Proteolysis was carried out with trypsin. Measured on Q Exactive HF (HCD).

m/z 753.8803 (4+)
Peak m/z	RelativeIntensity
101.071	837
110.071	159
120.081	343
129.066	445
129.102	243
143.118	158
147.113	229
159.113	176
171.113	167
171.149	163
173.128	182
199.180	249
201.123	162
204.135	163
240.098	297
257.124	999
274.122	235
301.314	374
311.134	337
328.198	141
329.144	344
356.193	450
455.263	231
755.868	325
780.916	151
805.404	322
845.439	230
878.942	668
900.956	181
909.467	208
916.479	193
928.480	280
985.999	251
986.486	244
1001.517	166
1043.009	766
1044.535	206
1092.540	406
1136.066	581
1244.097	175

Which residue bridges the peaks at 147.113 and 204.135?
The step is 57.022; glycine (G) has residue mass 57.021 and matches it.

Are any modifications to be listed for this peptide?
No, none.

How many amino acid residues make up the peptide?
Its length is 28 residues.

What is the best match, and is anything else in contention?
GAQVVACLSVNDVFVIEEWGRAHQAEGK - 0.99

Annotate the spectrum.
101.07 -> a2, 110.07 -> immonium H, 120.08 -> immonium F, 129.07 -> b2, 129.10 -> y1-H2O, 143.12 -> int. VA-CO, 147.11 -> y1, 171.11 -> int. VA, 173.13 -> int. LS-CO, 201.12 -> int. LS, 204.14 -> y2, 240.10 -> b3-NH3, 257.12 -> b3, 274.12 -> int. VAC, 328.20 -> a4, 329.14 -> int. VND, 356.19 -> b4, 455.26 -> b5, 755.87 -> y13++, 805.40 -> y14++, 878.94 -> y15++, 928.48 -> b10, 986.00 -> y17++, 1043.01 -> y18++, 1092.54 -> y19++, 1136.07 -> y20++, 1244.10 -> y22++

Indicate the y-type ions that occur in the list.
y1, y2, y13, y14, y15, y17, y18, y19, y20 and y22.

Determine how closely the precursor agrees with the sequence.
Calc. m/z 753.8804, error -0.1 ppm.

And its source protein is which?
Peroxiredoxin-5, mitochondrial (Prdx5, P99029), residues 115 to 142.